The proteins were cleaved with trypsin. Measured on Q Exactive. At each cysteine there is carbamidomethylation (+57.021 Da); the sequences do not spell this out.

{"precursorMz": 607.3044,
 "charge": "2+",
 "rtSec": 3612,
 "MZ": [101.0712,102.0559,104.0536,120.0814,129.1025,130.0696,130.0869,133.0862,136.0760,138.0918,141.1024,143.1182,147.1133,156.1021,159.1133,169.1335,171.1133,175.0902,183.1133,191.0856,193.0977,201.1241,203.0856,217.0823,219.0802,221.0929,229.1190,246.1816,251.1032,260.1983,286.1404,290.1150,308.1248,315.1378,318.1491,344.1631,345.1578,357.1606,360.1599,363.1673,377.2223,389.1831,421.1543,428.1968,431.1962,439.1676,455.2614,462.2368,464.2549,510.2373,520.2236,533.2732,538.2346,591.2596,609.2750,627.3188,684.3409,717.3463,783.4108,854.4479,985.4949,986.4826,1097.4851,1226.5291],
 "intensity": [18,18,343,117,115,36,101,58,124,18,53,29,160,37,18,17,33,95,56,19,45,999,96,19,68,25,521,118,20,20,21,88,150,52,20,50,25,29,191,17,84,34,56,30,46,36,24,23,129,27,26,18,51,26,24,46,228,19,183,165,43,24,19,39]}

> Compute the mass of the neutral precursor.
1212.594 Da = 2 × (m/z − 1.00728).

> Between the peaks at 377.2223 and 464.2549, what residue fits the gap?
A gap of 87.0326 fits serine (S), residue mass 87.0320.

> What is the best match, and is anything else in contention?
DLMAVGYSMVK
Probability correct: 99%

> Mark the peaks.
{"immonium M": 104.0536, "y1-H2O": 129.1025, "y1-NH3": 130.0869, "immonium Y": 136.0760, "internal-AV-CO": 143.1182, "y1": 147.1133, "internal-AV": 171.1133, "internal-MA-CO": 175.0902, "internal-SM-CO": 191.0856, "internal-GY-CO": 193.0977, "a2": 201.1241, "internal-MA": 203.0856, "internal-SM": 219.0802, "internal-GY": 221.0929, "b2": 229.1190, "y2": 246.1816, "internal-YS": 251.1032, "internal-GYS-H2O": 290.1150, "internal-GYS": 308.1248, "internal-SMV": 318.1491, "b3": 360.1599, "y3": 377.2223, "b4": 431.1962, "internal-GYSM": 439.1676, "y4": 464.2549, "y5": 627.3188, "y6": 684.3409, "y7": 783.4108, "y8": 854.4479, "y9": 985.4949}

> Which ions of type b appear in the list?
b2, b3 and b4.

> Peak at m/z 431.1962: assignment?
m/z 431.1962 represents b4, namely the first 4 residues (DLMA), charge 1+.

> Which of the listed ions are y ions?
y1, y2, y3, y4, y5, y6, y7, y8 and y9.